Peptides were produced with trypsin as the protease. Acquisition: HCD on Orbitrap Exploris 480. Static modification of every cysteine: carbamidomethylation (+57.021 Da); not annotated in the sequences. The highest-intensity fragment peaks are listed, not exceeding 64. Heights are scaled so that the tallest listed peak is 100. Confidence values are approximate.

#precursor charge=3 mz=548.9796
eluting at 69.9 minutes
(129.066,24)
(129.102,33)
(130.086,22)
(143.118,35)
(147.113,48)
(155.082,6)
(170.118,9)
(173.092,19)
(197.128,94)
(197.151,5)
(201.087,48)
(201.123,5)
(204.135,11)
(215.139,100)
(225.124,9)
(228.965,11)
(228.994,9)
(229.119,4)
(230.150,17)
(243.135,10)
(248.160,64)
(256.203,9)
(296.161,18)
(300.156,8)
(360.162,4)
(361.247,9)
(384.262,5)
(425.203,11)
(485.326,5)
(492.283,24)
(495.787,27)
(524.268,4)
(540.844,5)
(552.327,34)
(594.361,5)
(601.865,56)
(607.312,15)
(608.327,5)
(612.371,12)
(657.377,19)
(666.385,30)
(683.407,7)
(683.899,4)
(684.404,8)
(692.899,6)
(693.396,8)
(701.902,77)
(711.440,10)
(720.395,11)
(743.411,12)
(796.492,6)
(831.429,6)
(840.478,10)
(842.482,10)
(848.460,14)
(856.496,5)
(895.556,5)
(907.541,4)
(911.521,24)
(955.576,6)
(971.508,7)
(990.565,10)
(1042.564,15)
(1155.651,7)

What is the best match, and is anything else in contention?
EIAEVLK(me)QLDMLTK - 90%

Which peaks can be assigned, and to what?
129.102 = y1-H2O+, 130.086 = y1-NH3+, 147.113 = y1+, 173.092 = internal AE-CO, 201.087 = internal AE, 201.123 = internal EV-CO, 215.139 = a2+, 225.124 = b2-H2O+, 229.119 = internal EV, 230.150 = y2-H2O+, 243.135 = b2+, 248.160 = y2+, 256.203 = internal LK(me), 296.161 = b3-H2O+, 300.156 = internal AEV, 360.162 = internal LDM, 361.247 = y3+, 384.262 = internal LK(me)Q, 425.203 = b4-H2O+, 492.283 = y4+, 495.787 = y8++, 524.268 = b5-H2O+, 552.327 = y9++, 601.865 = y10++, 607.312 = y5+, 657.377 = y11-H2O++, 666.385 = y11++, 692.899 = y12-H2O++, 693.396 = y12-NH3++, 701.902 = y12++, 720.395 = y6+, 831.429 = y7-NH3+, 848.460 = y7+, 990.565 = y8+

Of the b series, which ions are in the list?
b2.

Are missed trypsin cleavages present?
Zero.